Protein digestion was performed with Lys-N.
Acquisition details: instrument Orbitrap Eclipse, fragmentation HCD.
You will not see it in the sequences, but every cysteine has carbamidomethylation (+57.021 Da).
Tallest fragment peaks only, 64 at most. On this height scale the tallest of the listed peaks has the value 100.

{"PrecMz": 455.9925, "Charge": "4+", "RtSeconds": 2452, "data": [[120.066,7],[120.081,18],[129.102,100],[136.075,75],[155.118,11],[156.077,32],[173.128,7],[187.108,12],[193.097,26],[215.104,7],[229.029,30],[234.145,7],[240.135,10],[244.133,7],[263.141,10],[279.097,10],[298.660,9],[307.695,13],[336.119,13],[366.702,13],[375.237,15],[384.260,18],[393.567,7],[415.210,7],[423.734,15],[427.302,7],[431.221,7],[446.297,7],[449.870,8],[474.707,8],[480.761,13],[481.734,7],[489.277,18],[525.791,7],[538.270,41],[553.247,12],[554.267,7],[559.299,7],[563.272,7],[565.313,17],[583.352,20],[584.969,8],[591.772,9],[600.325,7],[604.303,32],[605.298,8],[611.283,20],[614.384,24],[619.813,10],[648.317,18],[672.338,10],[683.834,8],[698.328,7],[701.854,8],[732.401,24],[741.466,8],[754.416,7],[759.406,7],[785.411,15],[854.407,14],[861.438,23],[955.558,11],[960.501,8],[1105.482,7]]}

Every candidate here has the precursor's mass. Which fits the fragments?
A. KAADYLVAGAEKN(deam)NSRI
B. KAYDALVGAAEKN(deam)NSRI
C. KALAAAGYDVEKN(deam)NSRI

C, peptide KALAAAGYDVEKN(deam)NSRI. The number of matched b and y ions is 9 for A, 9 for B and 15 for C.

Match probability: 0.95
Fragment matches: Y immonium 136.08; GYD internal 336.12; y6^2+ 366.70; y3 375.24; b4 384.26; b9^2+ 431.22; b10^2+ 480.76; y4 489.28; y9^2+ 538.27; b7 583.35; b12-H2O^2+ 600.33; y5 604.30; y10-NH3^2+ 611.28; y10^2+ 619.81; y11^2+ 648.32; y12^2+ 683.83; y6 732.40; b9 861.44; b10 960.50